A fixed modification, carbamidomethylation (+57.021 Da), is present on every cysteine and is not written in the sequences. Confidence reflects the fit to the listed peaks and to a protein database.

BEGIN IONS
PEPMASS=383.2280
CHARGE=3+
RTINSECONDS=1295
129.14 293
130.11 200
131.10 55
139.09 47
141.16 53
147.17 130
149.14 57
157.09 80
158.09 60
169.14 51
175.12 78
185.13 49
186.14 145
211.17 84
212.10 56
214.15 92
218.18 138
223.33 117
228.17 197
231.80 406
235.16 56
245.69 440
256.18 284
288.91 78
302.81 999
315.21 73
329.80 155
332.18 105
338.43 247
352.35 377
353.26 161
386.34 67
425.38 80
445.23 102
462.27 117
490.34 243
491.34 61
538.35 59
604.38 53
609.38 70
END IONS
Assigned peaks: 147.17 = y1 +K; 218.18 = y2 +A; 332.18 = y3 +N; 445.23 = y4 +L; 223.33 = y4^2; 329.80 = y6^2 +NV; 256.18 = b2 +RV; 490.34 = b4 +PH; 245.69 = b4^2; 604.38 = b5 +N; 302.81 = b5^2; 352.35 = b6^2 +V; 315.21 = y3-17; 228.17 = a2; 462.27 = a4; 129.14 = a1 or y1-18; 491.34 = b4 M+1
Peptide call: RVPHNVLNAK
Confidence: confident
Competing matches: none in contention
Mods: none | Precursor error: -0.0 ppm | Intensity explained: 62% | Cleavages seen: 7 of 9 | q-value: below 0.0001 | From protein: Protein translocase subunit SecA 1 (secA1, P71533) | Protein positions: 451-460

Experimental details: The sample analysed here came from Mycolicibacterium smegmatis. Recorded for this sample: material: whole cells; medium: Middlebrook 7H9; time: mid-exponential phase (OD600 0.8); genotype: wild type. Digest: trypsin. MS/MS acquired on Orbitrap Fusion. Fragment m/z values are accurate only to about 0.5.